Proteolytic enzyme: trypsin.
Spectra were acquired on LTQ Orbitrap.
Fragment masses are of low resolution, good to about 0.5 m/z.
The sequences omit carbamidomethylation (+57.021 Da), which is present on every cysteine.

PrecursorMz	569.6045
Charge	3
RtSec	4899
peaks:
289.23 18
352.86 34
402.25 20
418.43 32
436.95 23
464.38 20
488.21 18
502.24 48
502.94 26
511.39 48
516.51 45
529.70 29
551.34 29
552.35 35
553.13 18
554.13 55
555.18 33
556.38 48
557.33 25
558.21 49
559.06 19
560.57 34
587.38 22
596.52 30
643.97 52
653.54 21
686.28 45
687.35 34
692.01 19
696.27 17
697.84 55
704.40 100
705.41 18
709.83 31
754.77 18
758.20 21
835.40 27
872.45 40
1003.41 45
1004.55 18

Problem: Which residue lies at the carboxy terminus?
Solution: That is arginine (R).

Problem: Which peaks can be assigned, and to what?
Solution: 289.23 [y2+]; 402.25 [y3+]; 516.51 [y4+]; 704.40 [y6+]; 352.86 [y6++]; 835.40 [y7+]; 418.43 [y7++]; 511.39 [y8++]; 754.77 [y12++]; 872.45 [b7+]; 436.95 [b7++]; 1003.41 [b8+]; 502.24 [b8++]; 596.52 [b10++]; 653.54 [b11++]; 709.83 [b12++]; 587.38 [b10-H2O++]; 686.28 [b6+ or y6-H2O+]; 705.41 [y6+ isotope]; 1004.55 [b8+ isotope]

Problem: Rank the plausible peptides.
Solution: AKEEDIWMMGNINR
Match probability: 0.99

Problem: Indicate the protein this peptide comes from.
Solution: 18S rRNA aminocarboxypropyltransferase (TSR3, Q12094), residues 224 to 237.

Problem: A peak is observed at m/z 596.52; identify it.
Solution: m/z: 596.52 | Ion: b10++ | Description: the first 10 residues (AKEEDIWMMG), charge 2+